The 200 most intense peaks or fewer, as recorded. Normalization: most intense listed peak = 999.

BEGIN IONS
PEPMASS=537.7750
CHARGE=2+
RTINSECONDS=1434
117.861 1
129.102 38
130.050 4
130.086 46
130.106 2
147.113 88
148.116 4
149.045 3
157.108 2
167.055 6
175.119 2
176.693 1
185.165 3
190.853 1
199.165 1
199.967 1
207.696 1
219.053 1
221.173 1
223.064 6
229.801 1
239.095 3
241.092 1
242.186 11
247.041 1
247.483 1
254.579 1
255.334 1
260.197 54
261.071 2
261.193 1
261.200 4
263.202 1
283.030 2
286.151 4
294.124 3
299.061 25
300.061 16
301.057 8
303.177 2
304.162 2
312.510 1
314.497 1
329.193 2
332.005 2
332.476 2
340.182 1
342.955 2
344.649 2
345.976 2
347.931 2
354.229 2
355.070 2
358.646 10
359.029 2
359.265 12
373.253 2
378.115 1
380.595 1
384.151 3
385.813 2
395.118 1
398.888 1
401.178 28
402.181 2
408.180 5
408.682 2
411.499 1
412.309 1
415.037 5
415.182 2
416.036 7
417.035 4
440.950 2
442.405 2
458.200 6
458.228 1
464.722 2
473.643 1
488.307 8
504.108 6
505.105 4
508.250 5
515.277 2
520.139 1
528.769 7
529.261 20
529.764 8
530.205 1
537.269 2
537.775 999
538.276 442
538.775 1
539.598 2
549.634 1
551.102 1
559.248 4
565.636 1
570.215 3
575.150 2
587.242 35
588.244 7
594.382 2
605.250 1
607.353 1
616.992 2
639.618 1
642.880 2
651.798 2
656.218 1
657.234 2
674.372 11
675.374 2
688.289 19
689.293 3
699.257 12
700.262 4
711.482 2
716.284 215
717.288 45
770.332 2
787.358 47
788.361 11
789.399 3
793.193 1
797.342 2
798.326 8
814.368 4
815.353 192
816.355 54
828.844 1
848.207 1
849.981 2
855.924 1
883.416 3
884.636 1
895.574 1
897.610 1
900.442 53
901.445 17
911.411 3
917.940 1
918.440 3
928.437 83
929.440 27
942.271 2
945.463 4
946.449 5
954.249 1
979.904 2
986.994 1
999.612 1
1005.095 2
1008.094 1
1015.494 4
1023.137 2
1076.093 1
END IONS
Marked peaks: 147.113 y_1 | 260.197 y_2 | 359.265 y_3 | 488.307 y_4 | 674.372 y_6 | 789.399 y_7 | 918.440 y_8 | 286.151 b_2 | 401.178 b_3 | 458.200 b_4 | 587.242 b_5 | 294.124 b_5²⁺ | 716.284 b_6 | 358.646 b_6²⁺ | 815.353 b_7 | 408.180 b_7²⁺ | 928.437 b_8 | 464.722 b_8²⁺ | 129.102 y_1-H2O | 130.086 y_1-NH3 | 242.186 y_2-H2O | 384.151 b_3-NH3 | 570.215 b_5-NH3 | 699.257 b_6-NH3 | 797.342 b_7-H2O | 798.326 b_7-NH3 | 911.411 b_8-NH3 | 559.248 a_5 | 688.289 a_6 | 787.358 a_7 | 900.442 a_8 | 528.769 p-H2O²⁺ | 529.261 p-NH3²⁺ | 537.775 p²⁺ | 415.182 internal-GEEV | 130.106 y_1-H2O M+1 | 148.116 y_1 M+1 | 261.200 y_2 M+1 | 402.181 b_3 M+1 | 408.682 b_7²⁺ M+1 | 529.764 p-NH3²⁺ M+1 | 538.276 p²⁺ M+1 | 538.775 p²⁺ M+2 | 588.244 b_5 M+1 | 675.374 y_6 M+1 | 689.293 a_6 M+1 | 700.262 b_6-NH3 M+1 | 717.288 b_6 M+1 | 788.361 a_7 M+1 | 816.355 b_7 M+1 | 901.445 a_8 M+1 | 929.440 b_8 M+1
First choice: REDGEEVIK
Assignment confidence: 0.99
Runners-up: none in contention
Chemical formula: C44H75N13O18
Calculated mass: 1073.5353 Da
Precursor mass error: +0.1 ppm
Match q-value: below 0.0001
Organism: Chlamydomonas reinhardtii
Neutral mass: 1073.535 Da

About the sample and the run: The sample was obtained from Chlamydomonas reinhardtii. Conditions of this sample: material: soluble secretome of mating gametes; extract: SDS-PAGE gel slice, tryptic digest. Proteins were digested with trypsin. The instrument in this experiment was Orbitrap Fusion.